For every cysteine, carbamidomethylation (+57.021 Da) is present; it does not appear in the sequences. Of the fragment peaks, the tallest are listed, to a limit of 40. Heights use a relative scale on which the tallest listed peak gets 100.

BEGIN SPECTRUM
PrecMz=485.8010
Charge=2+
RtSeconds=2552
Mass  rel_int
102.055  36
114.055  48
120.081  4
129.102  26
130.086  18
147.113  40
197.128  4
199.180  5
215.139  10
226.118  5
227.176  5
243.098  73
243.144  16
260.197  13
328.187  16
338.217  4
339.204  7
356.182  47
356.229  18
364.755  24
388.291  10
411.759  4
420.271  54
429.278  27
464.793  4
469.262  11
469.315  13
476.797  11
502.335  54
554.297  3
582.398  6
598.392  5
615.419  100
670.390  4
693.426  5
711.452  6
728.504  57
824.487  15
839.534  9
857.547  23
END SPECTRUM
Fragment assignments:
147.11	y1 +K
260.20	y2 +I
388.29	y3 +K
502.34	y4 +N
615.42	y5 +L
728.50	y6 +L
364.76	y6 2+
857.55	y7 +E
429.28	y7 2+
114.06	b1 +[Acetyl]-A
243.10	b2 +E
356.18	b3 +L
469.26	b4 +L
824.49	b7 +NKI
129.10	y1-H2O
130.09	y1-NH3
598.39	y5-NH3
839.53	y7-H2O
420.27	y7-H2O 2+
328.19	a3
476.80	precursor-H2O 2+
199.18	int LL-CO
227.18	int LL
243.14	int NK
356.23	int LNK
469.32	int LLNK
102.06	Imm-E
Putative IDs:
1. [Acetyl]-AELLNKIK: 85%
Formula: C44H79N11O13
Error: +1.6 ppm
Backbone bonds with an ion: 7 of 7

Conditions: Mass spectrometer Orbitrap Fusion ETD, fragmentation HCD. The sample consists of synthetic peptides.